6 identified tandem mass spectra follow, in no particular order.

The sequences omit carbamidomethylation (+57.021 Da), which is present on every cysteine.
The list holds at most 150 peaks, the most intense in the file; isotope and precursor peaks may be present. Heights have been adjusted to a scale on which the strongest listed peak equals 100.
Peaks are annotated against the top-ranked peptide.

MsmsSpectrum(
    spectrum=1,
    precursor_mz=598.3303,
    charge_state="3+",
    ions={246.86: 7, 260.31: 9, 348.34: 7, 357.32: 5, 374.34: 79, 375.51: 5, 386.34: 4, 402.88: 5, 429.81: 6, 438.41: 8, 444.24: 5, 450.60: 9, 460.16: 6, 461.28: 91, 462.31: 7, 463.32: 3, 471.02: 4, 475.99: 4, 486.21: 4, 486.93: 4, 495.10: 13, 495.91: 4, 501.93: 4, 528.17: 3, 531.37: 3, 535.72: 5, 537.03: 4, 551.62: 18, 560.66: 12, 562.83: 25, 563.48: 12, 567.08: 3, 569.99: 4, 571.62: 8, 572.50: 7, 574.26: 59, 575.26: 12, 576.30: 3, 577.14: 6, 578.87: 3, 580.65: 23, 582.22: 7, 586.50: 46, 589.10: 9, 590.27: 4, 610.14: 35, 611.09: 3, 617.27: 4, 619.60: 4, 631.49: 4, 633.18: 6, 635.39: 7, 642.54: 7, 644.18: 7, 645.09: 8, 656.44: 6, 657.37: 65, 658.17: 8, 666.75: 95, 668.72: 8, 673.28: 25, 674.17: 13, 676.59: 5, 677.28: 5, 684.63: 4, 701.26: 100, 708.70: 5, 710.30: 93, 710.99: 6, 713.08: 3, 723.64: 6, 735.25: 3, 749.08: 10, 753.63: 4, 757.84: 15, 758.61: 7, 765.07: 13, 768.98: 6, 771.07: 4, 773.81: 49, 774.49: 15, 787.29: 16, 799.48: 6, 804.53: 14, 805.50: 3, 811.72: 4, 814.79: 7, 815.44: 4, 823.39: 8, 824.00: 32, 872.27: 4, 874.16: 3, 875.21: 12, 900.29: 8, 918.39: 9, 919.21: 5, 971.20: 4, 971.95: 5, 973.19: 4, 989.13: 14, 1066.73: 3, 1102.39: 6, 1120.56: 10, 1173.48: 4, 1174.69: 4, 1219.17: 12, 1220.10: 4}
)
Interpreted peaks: 260.31 y2, 374.34 y3, 461.28 y4, 574.26 y5, 673.28 y6, 804.53 y7, 875.21 y8, 438.41 y8++, 773.81 y14++, 246.86 b2, 787.29 b7, 918.39 b8, 1120.56 b10, 610.14 b11++, 666.75 b12++, 710.30 b13++, 824.00 b15++, 528.17 b5-H2O, 450.60 b8-H2O++, 701.26 b13-H2O++, 560.66 b10++ or y10++, 375.51 y3 iso1, 462.31 y4 iso1, 575.26 y5 iso1, 805.50 y7 iso1, 919.21 b8 iso1
Proposed peptide: VFTPTQLMAMVLSNLK 0.99
Formula: C81H137N19O22S2; Theoretical neutral mass: 1791.9627 Da; Share of listed intensity explained: 56%; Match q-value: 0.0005

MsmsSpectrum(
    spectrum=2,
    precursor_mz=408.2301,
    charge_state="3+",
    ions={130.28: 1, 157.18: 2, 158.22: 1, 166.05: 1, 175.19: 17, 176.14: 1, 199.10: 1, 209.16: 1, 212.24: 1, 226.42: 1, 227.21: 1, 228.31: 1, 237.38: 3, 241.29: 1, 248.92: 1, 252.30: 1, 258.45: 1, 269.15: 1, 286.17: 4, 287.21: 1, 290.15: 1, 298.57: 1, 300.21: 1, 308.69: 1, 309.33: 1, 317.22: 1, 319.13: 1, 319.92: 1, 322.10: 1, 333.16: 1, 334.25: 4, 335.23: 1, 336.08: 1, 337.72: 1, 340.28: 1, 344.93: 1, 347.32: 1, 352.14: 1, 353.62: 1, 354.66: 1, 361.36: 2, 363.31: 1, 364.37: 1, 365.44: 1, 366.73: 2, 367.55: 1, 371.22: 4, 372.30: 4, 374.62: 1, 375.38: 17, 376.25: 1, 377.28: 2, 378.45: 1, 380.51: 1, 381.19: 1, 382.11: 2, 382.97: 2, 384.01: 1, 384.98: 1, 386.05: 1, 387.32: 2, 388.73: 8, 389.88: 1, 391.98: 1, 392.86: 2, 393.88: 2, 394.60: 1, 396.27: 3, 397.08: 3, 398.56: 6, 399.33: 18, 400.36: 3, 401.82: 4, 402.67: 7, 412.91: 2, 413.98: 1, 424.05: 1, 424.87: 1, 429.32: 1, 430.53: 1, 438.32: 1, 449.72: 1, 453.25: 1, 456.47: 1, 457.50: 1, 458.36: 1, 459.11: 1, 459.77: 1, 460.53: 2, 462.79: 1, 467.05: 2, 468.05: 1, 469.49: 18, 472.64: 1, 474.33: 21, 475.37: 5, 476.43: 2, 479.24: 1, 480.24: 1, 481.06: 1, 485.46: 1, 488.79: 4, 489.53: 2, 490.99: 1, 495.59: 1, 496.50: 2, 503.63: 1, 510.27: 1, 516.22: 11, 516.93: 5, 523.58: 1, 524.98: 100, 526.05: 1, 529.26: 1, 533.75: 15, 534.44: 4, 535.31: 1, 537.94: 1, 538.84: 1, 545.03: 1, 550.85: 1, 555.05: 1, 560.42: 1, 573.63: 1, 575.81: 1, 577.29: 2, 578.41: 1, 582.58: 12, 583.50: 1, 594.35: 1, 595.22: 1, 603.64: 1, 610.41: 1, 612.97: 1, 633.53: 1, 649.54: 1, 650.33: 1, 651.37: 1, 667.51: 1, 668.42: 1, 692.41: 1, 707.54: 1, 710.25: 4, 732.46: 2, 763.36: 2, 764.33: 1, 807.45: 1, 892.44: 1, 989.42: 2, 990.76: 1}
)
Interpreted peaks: 175.19 y1, 377.28 y3, 474.33 y4, 469.49 y8++, 533.75 y9++, 286.17 b2, 399.33 b3, 496.50 b4, 375.38 b6++, 524.98 b9++, 371.22 a3, 516.22 b9-H2O++ or b9-NH3++, 378.45 y3 iso1, 400.36 b3 iso1, 475.37 y4 iso1
Proposed peptide: RELPPRPSDR 0.99
Formula: C51H87N19O16; Theoretical neutral mass: 1221.6578 Da; Share of listed intensity explained: 58%; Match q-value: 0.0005

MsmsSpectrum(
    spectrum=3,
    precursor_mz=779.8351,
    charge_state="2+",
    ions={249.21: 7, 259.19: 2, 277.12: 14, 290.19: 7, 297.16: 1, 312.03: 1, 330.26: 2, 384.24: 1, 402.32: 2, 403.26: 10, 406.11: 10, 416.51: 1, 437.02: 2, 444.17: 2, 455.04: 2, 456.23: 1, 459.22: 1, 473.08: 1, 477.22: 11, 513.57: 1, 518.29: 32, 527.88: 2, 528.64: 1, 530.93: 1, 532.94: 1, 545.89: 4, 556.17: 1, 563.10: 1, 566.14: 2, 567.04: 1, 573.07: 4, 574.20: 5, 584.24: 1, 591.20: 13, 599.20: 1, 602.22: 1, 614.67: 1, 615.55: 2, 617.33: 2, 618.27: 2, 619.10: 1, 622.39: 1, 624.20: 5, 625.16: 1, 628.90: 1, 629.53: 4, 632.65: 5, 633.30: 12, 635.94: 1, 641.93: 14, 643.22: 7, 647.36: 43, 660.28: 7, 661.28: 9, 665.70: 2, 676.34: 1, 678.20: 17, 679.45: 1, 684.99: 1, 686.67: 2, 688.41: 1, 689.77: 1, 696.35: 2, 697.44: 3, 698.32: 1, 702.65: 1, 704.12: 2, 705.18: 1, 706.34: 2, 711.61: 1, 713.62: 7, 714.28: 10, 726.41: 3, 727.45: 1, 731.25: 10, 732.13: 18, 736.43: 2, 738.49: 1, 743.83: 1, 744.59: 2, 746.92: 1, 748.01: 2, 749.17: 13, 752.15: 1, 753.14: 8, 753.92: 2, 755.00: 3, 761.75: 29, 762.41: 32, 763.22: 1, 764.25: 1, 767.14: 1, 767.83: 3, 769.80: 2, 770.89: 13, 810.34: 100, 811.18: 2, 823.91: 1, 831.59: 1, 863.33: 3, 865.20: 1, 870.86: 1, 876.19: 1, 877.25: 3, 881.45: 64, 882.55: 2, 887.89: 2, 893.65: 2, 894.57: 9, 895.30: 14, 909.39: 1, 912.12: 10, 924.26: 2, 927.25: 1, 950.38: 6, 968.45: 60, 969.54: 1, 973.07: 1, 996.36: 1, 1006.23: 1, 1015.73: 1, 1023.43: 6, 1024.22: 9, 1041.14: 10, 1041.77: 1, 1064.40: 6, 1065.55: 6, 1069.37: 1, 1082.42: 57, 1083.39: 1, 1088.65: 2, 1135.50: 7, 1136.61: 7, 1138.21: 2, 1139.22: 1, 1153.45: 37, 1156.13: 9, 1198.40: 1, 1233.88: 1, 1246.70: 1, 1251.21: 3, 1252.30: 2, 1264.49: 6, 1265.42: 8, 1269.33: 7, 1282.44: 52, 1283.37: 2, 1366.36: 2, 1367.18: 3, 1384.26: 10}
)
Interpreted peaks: 290.19 y2, 403.26 y3, 518.29 y4, 647.36 y5, 810.34 y6, 881.45 y7, 968.45 y8, 1082.42 y9, 1153.45 y10, 1282.44 y11, 641.93 y11++, 277.12 b2, 406.11 b3, 477.22 b4, 591.20 b5, 678.20 b6, 749.17 b7, 912.12 b8, 1041.14 b9, 1269.33 b11, 1384.26 b12, 863.33 y7-H2O, 950.38 y8-H2O, 1064.40 y9-H2O, 1065.55 y9-NH3, 1135.50 y10-H2O, 1264.49 y11-H2O, 1265.42 y11-NH3, 573.07 b5-H2O, 574.20 b5-NH3, 660.28 b6-H2O, 661.28 b6-NH3, 731.25 b7-H2O, 732.13 b7-NH3, 895.30 b8-NH3, 1023.43 b9-H2O, 1024.22 b9-NH3, 1366.36 b12-H2O, 249.21 a2, 770.89 precursor-H2O++, 811.18 y6 iso1, 882.55 y7 iso1, 969.54 y8 iso1, 1083.39 y9 iso1, 1283.37 y11 iso1
Proposed peptide: FEEANSAYEDLDR 0.99
Formula: C66H95N17O27; Theoretical neutral mass: 1557.6583 Da; Share of listed intensity explained: 72%; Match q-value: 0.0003

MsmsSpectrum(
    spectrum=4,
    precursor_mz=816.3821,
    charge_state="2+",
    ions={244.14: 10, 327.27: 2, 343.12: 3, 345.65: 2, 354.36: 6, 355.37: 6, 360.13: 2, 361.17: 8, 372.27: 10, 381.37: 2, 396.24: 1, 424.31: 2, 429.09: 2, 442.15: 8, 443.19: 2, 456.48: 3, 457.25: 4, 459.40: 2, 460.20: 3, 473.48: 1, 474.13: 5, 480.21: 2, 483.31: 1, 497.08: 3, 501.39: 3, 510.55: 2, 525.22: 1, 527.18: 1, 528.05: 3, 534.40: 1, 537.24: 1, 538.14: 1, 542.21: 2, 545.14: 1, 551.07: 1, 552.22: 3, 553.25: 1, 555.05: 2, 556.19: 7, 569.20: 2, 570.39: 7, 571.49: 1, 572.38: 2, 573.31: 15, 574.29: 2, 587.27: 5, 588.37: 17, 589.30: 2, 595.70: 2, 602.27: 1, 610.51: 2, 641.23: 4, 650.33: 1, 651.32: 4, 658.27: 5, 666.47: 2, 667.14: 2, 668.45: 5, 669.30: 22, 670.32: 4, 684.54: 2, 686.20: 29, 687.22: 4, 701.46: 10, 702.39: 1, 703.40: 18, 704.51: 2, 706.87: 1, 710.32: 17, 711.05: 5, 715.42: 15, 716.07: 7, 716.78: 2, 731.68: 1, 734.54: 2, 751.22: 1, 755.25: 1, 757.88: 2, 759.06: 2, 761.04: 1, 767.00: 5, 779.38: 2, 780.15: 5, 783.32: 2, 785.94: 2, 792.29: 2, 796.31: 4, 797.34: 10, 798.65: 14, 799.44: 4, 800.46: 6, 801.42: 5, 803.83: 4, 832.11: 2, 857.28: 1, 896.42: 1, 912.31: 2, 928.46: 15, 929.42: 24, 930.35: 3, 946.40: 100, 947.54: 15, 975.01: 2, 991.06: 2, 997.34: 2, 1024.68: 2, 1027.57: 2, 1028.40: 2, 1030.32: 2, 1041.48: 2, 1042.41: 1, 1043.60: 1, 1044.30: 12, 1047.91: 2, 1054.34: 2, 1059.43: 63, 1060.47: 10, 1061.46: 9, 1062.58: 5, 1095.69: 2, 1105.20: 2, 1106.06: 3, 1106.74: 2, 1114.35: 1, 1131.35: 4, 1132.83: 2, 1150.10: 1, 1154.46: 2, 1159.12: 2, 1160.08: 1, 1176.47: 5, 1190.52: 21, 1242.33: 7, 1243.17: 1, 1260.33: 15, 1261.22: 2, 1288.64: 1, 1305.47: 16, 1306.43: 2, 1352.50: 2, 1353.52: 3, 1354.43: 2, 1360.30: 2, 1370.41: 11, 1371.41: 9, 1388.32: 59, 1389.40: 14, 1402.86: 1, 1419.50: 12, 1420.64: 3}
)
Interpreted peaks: 244.14 y2, 372.27 y3, 501.39 y4, 588.37 y5, 703.40 y6, 946.40 y8, 1059.43 y9, 1190.52 y10, 1305.47 y11, 1419.50 y12, 710.32 y12++, 442.15 b4, 573.31 b5, 929.42 b8, 1044.30 b9, 1131.35 b10, 1260.33 b11, 1388.32 b12, 928.46 y8-H2O, 1041.48 y9-H2O, 701.46 y12-H2O++, 556.19 b5-NH3, 668.45 b6-H2O, 669.30 b6-NH3, 796.31 b7-H2O, 797.34 b7-NH3, 1370.41 b12-H2O, 658.27 a6, 686.20 b6 or y6-NH3, 443.19 b4 iso1, 574.29 b5 iso1, 589.30 y5 iso1, 670.32 b6-NH3 iso1, 704.51 y6 iso1, 930.35 b8 iso1, 947.54 y8 iso1, 1060.47 y9 iso1, 1261.22 b11 iso1, 1306.43 y11 iso1, 1371.41 b12-H2O iso1, 1389.40 b12 iso1, 1420.64 y12 iso1
Proposed peptide: VLNDMIQDDSEQPK 0.99
Formula: C67H110N18O27S; Theoretical neutral mass: 1630.7509 Da; Share of listed intensity explained: 68%; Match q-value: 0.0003

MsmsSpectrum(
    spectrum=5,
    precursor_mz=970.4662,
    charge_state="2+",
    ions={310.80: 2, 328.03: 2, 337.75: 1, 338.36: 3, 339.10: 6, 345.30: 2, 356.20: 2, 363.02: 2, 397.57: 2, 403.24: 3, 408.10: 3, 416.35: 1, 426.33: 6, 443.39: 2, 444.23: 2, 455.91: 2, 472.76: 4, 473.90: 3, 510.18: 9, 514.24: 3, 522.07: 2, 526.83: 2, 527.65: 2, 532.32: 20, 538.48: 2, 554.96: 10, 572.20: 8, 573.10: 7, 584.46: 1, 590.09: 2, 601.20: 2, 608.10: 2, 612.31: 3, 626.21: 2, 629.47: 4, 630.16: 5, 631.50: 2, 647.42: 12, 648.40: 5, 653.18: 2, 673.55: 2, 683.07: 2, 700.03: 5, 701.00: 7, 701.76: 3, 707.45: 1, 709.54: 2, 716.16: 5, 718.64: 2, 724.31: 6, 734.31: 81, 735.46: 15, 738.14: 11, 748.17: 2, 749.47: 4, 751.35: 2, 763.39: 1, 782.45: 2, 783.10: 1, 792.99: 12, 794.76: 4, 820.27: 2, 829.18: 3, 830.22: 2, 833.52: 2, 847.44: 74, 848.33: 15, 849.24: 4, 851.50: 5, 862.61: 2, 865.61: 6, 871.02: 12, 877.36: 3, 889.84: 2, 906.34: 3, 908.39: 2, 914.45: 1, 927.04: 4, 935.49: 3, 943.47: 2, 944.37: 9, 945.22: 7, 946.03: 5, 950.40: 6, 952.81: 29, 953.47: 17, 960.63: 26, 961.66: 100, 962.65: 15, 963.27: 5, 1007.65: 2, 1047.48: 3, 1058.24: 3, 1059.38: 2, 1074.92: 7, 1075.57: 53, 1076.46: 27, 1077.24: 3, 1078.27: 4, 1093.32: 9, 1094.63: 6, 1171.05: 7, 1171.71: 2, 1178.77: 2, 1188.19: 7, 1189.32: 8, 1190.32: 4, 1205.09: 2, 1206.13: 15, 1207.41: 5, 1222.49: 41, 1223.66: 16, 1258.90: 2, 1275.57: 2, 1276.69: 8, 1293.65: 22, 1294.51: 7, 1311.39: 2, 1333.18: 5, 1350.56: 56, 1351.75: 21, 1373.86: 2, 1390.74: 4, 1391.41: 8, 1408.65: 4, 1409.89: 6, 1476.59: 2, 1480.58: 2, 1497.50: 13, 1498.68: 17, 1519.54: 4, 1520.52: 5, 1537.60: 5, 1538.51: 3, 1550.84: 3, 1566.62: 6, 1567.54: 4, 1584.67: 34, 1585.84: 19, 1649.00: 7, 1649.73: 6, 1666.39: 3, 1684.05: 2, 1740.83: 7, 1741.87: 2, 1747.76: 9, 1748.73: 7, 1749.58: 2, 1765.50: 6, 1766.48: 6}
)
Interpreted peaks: 403.24 y3, 532.32 y4, 734.31 y6, 847.44 y7, 960.63 y8, 1075.57 y9, 1222.49 y10, 1350.56 y12, 1497.50 y13, 1584.67 y14, 792.99 y14++, 1740.83 y16, 871.02 y16++, 356.20 b4, 443.39 b5, 865.61 b9, 1093.32 b11, 1408.65 b14, 1537.60 b15, 514.24 y4-H2O, 943.47 y8-NH3, 339.10 b4-NH3, 426.33 b5-NH3, 572.20 b6-H2O, 1390.74 b14-H2O, 1649.73 b16-NH3, 1747.76 b17-H2O, 647.42 b7 or y5, 1293.65 y11 or b13, 961.66 precursor-H2O++, 735.46 y6 iso1, 848.33 y7 iso1, 1223.66 y10 iso1, 1351.75 y12 iso1, 1538.51 b15 iso1, 1585.84 y14 iso1, 1741.87 y16 iso1
Proposed peptide: QAGVSFGAFDILSDEEVR 0.99
Formula: C85H130N22O30; Theoretical neutral mass: 1938.9323 Da; Share of listed intensity explained: 59%; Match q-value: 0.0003

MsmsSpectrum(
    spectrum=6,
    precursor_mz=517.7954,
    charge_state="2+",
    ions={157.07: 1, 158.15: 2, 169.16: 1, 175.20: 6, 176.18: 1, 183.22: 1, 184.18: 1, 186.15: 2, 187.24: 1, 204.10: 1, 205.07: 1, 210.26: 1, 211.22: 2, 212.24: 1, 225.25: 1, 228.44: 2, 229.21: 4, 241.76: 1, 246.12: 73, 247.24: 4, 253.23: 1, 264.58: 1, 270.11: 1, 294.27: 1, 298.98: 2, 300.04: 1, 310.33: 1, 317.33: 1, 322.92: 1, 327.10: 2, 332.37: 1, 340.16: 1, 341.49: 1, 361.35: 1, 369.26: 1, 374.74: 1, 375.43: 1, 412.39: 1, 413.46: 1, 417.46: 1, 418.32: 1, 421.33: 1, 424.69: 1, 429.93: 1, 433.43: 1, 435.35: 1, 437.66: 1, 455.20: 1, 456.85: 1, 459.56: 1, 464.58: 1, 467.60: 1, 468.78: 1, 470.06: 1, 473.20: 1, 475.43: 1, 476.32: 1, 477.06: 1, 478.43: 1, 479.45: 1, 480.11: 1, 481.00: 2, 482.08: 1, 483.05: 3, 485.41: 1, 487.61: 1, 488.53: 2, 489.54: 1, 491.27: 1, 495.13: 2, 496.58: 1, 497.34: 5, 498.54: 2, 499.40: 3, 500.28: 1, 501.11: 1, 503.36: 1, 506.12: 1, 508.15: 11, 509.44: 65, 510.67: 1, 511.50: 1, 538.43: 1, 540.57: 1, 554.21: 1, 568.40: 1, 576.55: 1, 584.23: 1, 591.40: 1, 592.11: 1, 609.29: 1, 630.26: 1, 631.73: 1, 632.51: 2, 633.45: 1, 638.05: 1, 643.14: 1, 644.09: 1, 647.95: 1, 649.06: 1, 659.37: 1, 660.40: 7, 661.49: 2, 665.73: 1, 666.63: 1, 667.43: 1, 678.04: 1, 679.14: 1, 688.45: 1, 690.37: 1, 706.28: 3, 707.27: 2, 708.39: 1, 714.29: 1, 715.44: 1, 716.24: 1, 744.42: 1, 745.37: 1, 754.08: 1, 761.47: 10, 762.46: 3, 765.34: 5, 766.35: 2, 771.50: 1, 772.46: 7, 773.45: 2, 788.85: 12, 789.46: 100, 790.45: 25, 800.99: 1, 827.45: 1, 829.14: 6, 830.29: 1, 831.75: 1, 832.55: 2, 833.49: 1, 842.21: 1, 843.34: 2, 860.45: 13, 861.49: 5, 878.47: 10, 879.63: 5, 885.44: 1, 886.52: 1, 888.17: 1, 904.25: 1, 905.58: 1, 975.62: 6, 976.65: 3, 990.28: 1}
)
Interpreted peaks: 175.20 y1, 246.12 y2, 765.34 y6, 878.47 y7, 497.34 b4, 660.40 b5, 789.46 b6, 860.45 b7, 229.21 y2-NH3, 772.46 b6-NH3, 761.47 a6, 661.49 b5 iso1, 766.35 y6 iso1, 773.45 b6-NH3 iso1, 790.45 b6 iso1, 879.63 y7 iso1
Proposed peptide: RIVQYEAR 0.99
Formula: C45H75N15O13; Theoretical neutral mass: 1033.5669 Da; Share of listed intensity explained: 55%; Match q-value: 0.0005

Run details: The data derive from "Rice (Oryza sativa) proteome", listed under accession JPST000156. The sample material stems from Oryza sativa. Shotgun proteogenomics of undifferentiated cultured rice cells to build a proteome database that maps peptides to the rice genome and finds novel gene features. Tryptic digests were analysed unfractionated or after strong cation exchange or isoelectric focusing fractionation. The enzyme used for digestion was trypsin. Instrument | LTQ Orbitrap. The fragment scans are low resolution (about ±0.5 m/z).